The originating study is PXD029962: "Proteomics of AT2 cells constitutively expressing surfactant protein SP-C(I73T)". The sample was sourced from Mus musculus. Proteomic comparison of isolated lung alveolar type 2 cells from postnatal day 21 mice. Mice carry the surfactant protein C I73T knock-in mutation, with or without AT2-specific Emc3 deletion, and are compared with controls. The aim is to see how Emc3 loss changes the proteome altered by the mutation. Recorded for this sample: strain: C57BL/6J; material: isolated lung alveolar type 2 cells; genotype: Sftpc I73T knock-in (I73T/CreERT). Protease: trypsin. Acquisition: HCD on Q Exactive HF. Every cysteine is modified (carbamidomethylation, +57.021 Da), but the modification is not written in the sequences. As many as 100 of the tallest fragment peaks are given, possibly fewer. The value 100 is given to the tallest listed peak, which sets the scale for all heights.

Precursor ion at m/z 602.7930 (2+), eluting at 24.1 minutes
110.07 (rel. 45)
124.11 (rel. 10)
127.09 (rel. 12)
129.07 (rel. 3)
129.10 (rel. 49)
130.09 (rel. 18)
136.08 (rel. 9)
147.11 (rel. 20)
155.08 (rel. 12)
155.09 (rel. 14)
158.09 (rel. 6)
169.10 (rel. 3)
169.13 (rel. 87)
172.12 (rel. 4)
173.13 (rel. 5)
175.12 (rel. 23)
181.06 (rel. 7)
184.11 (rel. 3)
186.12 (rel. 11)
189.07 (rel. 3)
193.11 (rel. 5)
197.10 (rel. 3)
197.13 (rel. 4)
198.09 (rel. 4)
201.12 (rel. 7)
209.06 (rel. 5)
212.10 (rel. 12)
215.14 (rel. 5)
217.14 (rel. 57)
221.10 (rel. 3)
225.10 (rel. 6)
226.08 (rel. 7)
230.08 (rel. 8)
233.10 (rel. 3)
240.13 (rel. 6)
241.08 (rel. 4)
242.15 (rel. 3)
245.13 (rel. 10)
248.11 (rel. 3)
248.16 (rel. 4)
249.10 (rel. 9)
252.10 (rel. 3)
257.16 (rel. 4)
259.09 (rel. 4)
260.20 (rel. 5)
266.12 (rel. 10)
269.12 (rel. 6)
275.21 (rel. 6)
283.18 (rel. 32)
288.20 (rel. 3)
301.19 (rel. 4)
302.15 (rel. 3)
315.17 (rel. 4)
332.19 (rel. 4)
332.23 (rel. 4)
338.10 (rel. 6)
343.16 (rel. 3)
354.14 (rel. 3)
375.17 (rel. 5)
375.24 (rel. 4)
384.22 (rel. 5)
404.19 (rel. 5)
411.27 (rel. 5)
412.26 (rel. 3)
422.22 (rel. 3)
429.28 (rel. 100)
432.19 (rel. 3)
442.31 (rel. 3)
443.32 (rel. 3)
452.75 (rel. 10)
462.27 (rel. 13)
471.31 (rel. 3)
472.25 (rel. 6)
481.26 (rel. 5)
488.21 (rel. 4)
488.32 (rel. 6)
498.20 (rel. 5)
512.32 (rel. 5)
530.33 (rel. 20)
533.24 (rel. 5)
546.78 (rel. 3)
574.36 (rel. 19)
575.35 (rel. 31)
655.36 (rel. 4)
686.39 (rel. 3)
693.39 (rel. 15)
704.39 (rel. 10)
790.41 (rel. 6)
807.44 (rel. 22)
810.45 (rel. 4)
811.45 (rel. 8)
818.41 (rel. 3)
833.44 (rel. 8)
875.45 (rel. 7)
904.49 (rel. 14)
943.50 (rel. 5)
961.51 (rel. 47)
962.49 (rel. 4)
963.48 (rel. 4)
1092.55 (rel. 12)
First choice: QNEEELSTVR
How sure: 90%
Calculated monoisotopic mass: 1203.5731 Da; Precursor mass error: -1.4 ppm; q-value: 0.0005; From protein: Thyroid hormone receptor interactor 11 (Trip11, B2RY51); Position in protein: 615-624; Organism: Mus musculus; Observed mass: 1203.571 Da; Stretches of unproven order: Q1-E3, T8-V9
Fragment ions: 175.12: y1, 375.24: y3, 462.27: y4, 575.35: y5, 704.39: y6, 833.44: y7, 158.09: y1-17, 257.16: y2-17, 686.39: y6-18, 225.10: b2-18, 226.08: b2-17, 354.14: b3-18
Likely interfering peptide: IMGPNYTPGKK/2 at m/z 603.32, with 147.11: y1, 245.13: b2, 275.21: y2, 302.15: b3, 332.23: y3, 429.28: y4, 530.33: y5, 693.39: y6, 807.44: y7, 904.49: y8, 961.51: y9, 1092.55: y10